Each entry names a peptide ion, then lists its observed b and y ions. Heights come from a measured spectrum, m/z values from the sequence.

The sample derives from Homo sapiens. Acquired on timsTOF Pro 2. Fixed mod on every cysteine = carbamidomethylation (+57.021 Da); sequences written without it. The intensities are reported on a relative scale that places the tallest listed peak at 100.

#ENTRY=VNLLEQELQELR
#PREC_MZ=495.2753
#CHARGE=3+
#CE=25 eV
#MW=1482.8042
327.203	91 = b3
545.304	64 = y4
579.312	100 = y9^2
658.388	41 = y5
697.388	56 = b6
787.431	38 = y6
826.430	42 = b7
939.515	30 = b8
1157.616	13 = y9

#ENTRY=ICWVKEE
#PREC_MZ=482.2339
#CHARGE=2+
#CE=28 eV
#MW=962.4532
274.122	79 = b2
277.103	42 = y2
405.198	71 = y3
460.201	31 = b3
504.266	39 = y4
690.346	100 = y5
816.407	21 = b6
850.376	57 = y6

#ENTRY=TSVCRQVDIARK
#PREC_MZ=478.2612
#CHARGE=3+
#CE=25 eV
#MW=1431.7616
303.214	7 = y2
351.219	17 = y6^2
366.677	19 = b6^2
374.251	10 = y3
416.211	13 = b7^2
487.335	48 = y4
493.299	50 = y8^2
530.266	1 = b9^2
573.314	69 = y9^2
602.362	50 = y5
604.287	5 = b5
622.848	100 = y10^2
666.364	42 = y11^2
701.430	14 = y6
732.346	7 = b6
829.489	10 = y7
831.414	15 = b7
946.441	8 = b8

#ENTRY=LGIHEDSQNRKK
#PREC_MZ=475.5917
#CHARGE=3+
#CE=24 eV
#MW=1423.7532
380.725	97 = y6^2
431.309	70 = y3
438.238	91 = y7^2
502.760	100 = y8^2
545.352	39 = y4
550.298	39 = b5
571.289	79 = y9^2
575.784	36 = b10^2
627.831	59 = y10^2
656.342	75 = y11^2
665.325	74 = b6
673.410	29 = y5
760.442	49 = y6
1004.512	44 = y8

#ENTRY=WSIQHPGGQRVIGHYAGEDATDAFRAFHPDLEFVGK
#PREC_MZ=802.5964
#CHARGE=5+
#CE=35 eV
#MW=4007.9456
387.203	91 = b3
450.271	74 = y4
452.742	89 = y8^2
574.291	39 = b10^2
579.314	76 = y5
652.320	81 = b5
708.878	53 = b13^2
777.408	57 = b14^2
807.425	51 = y7
817.428	33 = y14^2
858.940	24 = b15^2
874.941	82 = y15^2
904.477	51 = y8
1045.004	71 = b19^2
1111.529	100 = y20^2
1147.576	46 = b10

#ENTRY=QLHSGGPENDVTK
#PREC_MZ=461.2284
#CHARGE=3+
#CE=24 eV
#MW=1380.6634
248.160	40 = y2
347.229	63 = y3
401.701	85 = y7^2
403.693	44 = b8^2
460.715	100 = b9^2
570.768	62 = y11^2
576.299	6 = y5
580.284	62 = b6
705.341	22 = y6
802.394	47 = y7
920.422	29 = b9
1003.469	30 = y10

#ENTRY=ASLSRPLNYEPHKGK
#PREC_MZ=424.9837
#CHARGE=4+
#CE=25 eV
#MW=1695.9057
332.229	100 = y3
469.288	80 = y4
566.341	100 = y5
695.383	50 = y6
713.383	87 = y12^2

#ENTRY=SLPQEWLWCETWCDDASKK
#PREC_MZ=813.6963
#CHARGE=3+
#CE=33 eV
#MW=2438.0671
362.240	24 = y3
426.235	31 = b4
505.224	55 = y8^2
548.304	13 = y5
555.277	21 = b5
555.748	60 = y9^2
620.269	40 = y10^2
663.331	38 = y6
700.284	28 = y11^2
741.357	35 = b6
793.324	28 = y12^2
823.361	38 = y7
849.866	31 = y13^2
854.441	15 = b7
942.906	25 = y14^2
1007.427	42 = y15^2
1009.441	4 = y8
1071.456	43 = y16^2
1110.488	15 = y9
1119.983	100 = y17^2
1239.531	17 = y10
1399.562	21 = y11

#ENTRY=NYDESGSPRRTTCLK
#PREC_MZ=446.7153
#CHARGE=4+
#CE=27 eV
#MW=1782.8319
420.228	61 = y3
521.275	33 = y4
588.319	77 = y10^2
622.323	6 = y5
631.835	100 = y11^2
632.289	52 = b11^2
696.357	80 = y12^2
753.870	78 = y13^2
762.828	83 = b13^2
778.424	19 = y6
835.402	23 = y14^2
934.525	39 = y7

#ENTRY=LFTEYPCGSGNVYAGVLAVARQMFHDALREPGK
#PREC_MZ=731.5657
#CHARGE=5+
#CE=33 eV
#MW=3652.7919
362.207	53 = b3
491.250	38 = b4
511.773	64 = y9^2
654.313	100 = b5
751.366	24 = b6
770.452	48 = y7
792.907	51 = y13^2
877.960	47 = y15^2
885.479	92 = y8
911.397	33 = b7
913.478	51 = y16^2
1048.065	32 = y19^2
1055.450	28 = b9
1083.584	63 = y20^2
1112.472	22 = b10
1165.115	30 = y21^2
1177.583	45 = b22^2
1226.515	49 = b11
1325.583	13 = b12

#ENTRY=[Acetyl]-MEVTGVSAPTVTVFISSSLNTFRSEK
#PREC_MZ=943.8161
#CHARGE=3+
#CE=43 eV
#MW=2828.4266
303.101	83 = b2
363.187	15 = y3
402.169	59 = b3
503.217	52 = b4
519.289	13 = y4
560.238	28 = b5
659.307	27 = b6
666.357	9 = y5
746.339	16 = b7
758.394	15 = y13^2
767.405	4 = y6
817.376	6 = b8
858.452	10 = y15^2
881.448	13 = y7
907.986	13 = y16^2
958.510	7 = y17^2
994.532	4 = y8
1007.036	72 = y18^2
1042.555	26 = y19^2
1081.564	10 = y9
1086.071	100 = y20^2
1135.605	20 = y21^2
1164.116	62 = y22^2
1168.596	18 = y10
1214.640	65 = y23^2
1255.628	9 = y11
1264.174	15 = y24^2
1328.695	19 = y25^2
1368.712	8 = y12
1515.780	12 = y13

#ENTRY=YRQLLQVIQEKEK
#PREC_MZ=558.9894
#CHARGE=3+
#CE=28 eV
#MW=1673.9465
281.161	37 = b4^2
337.703	34 = b5^2
387.721	36 = y6^2
401.732	100 = b6^2
404.250	18 = y3
437.256	24 = y7^2
448.230	30 = b3
451.266	33 = b7^2
501.285	31 = y8^2
533.293	19 = y4
557.827	26 = y9^2
561.314	54 = b4
614.369	21 = y10^2
636.359	25 = b10^2
661.352	49 = y5
674.398	78 = b5
756.449	13 = y12^2
774.436	61 = y6
802.457	63 = b6
873.504	41 = y7
901.525	37 = b7
1001.563	21 = y8
1014.609	7 = b8
1142.668	2 = b9

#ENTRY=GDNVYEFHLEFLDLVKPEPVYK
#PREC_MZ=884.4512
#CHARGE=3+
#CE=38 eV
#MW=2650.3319
287.099	82 = b3
310.176	51 = y2
386.167	100 = b4
506.297	58 = y4
549.230	37 = b5
594.337	70 = y10^2
676.301	64 = b11^2
678.273	33 = b6
724.413	37 = y12^2
732.393	72 = y6
790.357	58 = b13^2
825.341	62 = b7
845.477	62 = y14^2
846.899	50 = b14^2
860.488	39 = y7
914.006	67 = y15^2
959.556	36 = y8
987.540	73 = y16^2
1052.062	64 = y17^2
1072.640	28 = y9
1073.528	42 = b18^2
1075.484	42 = b9
1133.593	43 = y18^2
1171.589	58 = b20^2
1183.128	39 = y19^2
1187.667	39 = y10
1204.527	39 = b10
1240.149	65 = y20^2
1351.595	22 = b11
1692.790	46 = b14